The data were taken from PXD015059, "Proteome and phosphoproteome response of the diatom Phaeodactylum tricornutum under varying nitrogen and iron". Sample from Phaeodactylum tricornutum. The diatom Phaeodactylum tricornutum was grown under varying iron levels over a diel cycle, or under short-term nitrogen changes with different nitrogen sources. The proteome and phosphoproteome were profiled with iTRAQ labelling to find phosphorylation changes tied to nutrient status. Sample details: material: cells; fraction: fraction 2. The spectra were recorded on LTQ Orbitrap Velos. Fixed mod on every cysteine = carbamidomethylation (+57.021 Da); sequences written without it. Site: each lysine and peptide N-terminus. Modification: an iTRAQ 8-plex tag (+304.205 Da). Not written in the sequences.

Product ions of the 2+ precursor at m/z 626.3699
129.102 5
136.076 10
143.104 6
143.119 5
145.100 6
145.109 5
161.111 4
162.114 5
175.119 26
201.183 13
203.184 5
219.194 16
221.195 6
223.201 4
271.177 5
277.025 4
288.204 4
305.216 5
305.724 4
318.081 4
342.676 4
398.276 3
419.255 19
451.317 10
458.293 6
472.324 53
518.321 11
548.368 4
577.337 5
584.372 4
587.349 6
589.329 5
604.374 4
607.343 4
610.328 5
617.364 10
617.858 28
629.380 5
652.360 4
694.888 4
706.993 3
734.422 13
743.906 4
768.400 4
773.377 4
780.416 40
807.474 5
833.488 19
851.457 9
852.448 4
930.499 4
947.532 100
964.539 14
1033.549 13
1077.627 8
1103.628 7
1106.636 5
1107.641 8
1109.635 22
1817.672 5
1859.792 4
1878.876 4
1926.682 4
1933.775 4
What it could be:
1. NVFDALLR (99%)
Chemical formula: C50[13C]7H94N15[15N]O15 | Calculated monoisotopic mass: 1250.7290 Da | Bonds covered: 7 of 7 | Measured neutral mass: 1250.725 Da | Order not shown by the fragments: none
Assignments:
175.119	y1
271.177	y2-NH3
288.204	y2
305.216	tag ion
419.255	b1
472.324	y4
518.321	b2
587.349	y5
617.364	precursor-H2O^2
617.858	precursor-NH3^2
734.422	y6
780.416	b4
833.488	y7
851.457	b5
852.448	b5 isotope
964.539	b6
1077.627	b7